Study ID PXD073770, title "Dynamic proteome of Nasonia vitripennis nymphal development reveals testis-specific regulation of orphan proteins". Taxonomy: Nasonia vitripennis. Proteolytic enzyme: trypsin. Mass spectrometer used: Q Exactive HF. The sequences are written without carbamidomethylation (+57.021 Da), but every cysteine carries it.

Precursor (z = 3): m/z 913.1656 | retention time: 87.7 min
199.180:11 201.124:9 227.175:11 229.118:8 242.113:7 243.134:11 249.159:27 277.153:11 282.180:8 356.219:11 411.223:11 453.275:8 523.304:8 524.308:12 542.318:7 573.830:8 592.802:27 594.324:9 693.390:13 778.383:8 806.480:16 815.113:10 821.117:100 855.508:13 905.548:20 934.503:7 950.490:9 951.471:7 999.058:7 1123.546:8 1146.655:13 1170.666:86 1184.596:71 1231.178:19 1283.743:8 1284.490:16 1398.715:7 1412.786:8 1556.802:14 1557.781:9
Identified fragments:
mz,ion
249.159,a2
277.153,b2
356.219,internal EIL
411.223,y7^2
592.802,y10^2
594.324,internal PPATQV
821.117,y23^3
934.503,y17^2
950.490,y8
1184.596,y10
1231.178,y23^2
1398.715,y12
1556.802,y14
Proposed peptide: YLPPATQVVLVSATLPHEILEMTSK [90%]
PTMs: none
Explained intensity: 48%
Protein match: RNA helicase (A0A7M7QEN9)
Organism: Nasonia vitripennis
Residues the ladder does not order: Y1-L2, P3-V8, V9-V11, S12-A13, T14-L15, P16-H17, I19-K25